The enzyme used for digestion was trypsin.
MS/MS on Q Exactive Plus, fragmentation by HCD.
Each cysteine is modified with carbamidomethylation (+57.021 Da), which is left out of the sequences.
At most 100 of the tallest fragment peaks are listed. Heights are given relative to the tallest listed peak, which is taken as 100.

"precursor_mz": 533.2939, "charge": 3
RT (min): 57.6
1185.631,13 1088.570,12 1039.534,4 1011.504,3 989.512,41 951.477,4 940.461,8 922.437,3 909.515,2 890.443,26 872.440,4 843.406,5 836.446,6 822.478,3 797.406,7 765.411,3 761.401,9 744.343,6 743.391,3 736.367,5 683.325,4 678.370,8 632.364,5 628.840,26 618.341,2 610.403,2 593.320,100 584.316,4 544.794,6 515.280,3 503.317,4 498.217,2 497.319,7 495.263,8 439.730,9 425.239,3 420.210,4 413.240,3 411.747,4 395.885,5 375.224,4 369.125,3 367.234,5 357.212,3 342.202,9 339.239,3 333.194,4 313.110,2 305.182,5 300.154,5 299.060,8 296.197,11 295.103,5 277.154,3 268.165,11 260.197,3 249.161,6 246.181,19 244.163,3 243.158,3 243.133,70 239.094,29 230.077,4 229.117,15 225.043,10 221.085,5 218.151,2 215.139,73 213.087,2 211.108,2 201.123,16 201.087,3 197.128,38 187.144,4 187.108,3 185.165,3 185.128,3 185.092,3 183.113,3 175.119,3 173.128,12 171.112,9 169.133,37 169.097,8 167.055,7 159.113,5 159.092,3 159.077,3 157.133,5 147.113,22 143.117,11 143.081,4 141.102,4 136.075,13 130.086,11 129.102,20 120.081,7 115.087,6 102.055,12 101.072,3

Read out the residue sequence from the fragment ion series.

The 3+ precursor at m/z 533.2939 corresponds to a neutral mass of 1596.860 Da.

In the y series, reading runs from the C-terminus and begins at water plus a proton (19.018):
y1 147.113: +128.095 = K
y2 246.181: +99.068 = V
y3 375.224: +129.043 = E
y4 503.317: +128.093 = K
y5 632.364: +129.047 = E
y6 761.401: +129.037 = E
y7 890.443: +129.042 = E
y8 989.512: +99.069 = V
y10 1185.631: +196.119 = a gap that fits P + V (order open)
From the last y ion up to MH+: 412.24 = an open gap

b ladder as read from the N-terminus, with a proton (1.007) as the base:
b2 243.133: +242.126 = a gap that fits E + L/I, or K + N (order open)
b3 342.202: +99.069 = V
b4 413.240: +71.038 = A

Sequence with mass gaps: (242.126 Da)VA(196.119 Da)VEEEKEVK.

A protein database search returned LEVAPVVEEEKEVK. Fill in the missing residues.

- LE: calculated 242.127, observed 242.126
- PV: calculated 196.121, observed 196.119
Whole peptide: calculated 1596.861 Da, measured 1596.860.

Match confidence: 0.99
Peak assignments: y10++ at 593.320, a2 at 215.139, b2 at 243.133, y8 at 989.512, int. PV at 197.128, int. PV-CO at 169.133, y11++ at 628.840, y7 at 890.443, y1 at 147.113, y1-H2O at 129.102, y2 at 246.181, int. EV-CO at 201.123, int. EV at 229.117, y10 at 1185.631, Imm-E at 102.055, int. VA-CO at 143.117, int. VAP at 268.165, int. PVV at 296.197, y1-NH3 at 130.086, b3 at 342.202, y6 at 761.401, int. VA at 171.112, y8++ at 495.263, y12++ at 678.370, int. AP at 169.097, y9++ at 544.794, int. EVA at 300.154, int. VAPV at 367.234, y5 at 632.364, int. AP-CO at 141.102, y3 at 375.224, y10-H2O++ at 584.316, int. PVVEEE at 683.325, y7-H2O at 872.440, y4 at 503.317, y6-H2O at 743.391, int. PVVE at 425.239, y3-H2O at 357.212, y4-H2O++ at 243.158, b4 at 413.240, int. EV-H2O at 211.108